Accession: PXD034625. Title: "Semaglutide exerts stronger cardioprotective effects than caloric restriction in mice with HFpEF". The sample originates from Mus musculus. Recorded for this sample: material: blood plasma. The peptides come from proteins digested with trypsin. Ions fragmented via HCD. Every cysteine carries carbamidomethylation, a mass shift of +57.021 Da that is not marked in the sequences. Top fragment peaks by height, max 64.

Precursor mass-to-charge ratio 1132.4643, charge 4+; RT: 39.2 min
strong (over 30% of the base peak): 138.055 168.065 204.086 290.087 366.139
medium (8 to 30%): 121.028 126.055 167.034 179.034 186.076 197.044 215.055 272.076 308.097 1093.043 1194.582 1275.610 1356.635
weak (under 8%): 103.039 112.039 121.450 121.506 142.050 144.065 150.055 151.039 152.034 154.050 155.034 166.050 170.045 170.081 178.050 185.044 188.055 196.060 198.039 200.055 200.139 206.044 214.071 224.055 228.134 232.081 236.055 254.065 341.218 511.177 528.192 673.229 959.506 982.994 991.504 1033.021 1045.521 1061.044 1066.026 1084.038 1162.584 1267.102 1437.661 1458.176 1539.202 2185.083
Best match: not identified
Observed mass: 4525.828 Da